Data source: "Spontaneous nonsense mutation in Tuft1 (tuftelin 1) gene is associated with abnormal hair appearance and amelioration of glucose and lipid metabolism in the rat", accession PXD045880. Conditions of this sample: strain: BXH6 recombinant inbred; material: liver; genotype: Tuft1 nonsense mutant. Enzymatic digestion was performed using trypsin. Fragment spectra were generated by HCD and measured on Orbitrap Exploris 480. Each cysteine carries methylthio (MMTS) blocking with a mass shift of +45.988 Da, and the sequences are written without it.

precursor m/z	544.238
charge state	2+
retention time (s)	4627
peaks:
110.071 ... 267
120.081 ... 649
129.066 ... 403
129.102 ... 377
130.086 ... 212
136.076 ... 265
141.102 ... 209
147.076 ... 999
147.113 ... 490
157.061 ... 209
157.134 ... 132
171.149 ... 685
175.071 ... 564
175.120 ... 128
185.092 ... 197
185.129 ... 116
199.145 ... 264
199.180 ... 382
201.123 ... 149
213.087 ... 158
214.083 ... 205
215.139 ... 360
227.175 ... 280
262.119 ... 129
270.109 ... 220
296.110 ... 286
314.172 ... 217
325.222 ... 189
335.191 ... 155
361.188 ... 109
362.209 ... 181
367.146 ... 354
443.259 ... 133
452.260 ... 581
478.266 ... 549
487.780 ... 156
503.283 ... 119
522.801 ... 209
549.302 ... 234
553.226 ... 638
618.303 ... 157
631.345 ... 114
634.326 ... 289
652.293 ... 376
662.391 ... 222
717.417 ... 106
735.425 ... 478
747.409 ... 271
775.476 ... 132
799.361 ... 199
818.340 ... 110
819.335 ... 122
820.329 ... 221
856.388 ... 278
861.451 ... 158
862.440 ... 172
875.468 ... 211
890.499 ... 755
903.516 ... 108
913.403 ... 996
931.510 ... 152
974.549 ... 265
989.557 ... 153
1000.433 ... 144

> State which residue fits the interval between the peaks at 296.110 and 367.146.
The difference is 71.036, which corresponds to alanine (A), residue mass 71.037.

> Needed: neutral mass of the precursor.
That works out to 1086.461 Da: (m/z − 1.00728) × 2.

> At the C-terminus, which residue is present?
Lysine, K.

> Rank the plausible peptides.
SSGGFVWACK
Probability: 99%

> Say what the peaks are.
- immonium F, 120.08
- y1-H2O, 129.10
- y1-NH3, 130.09
- a2, 147.08
- y1, 147.11
- b2-H2O, 157.06
- b2, 175.07
- b3-H2O, 214.08
- int(GGF), 262.12
- y2, 296.11
- int(GGFV), 361.19
- y3, 367.15
- y4, 553.23
- y5, 652.29
- y6, 799.36
- y7, 856.39
- y8, 913.40
- y9, 1000.43
Probable second peptide in the scan: VVDLLAPYAK [z=2] - b2 199.15, b3 314.17, y4 478.27, y5 549.30, y8 890.50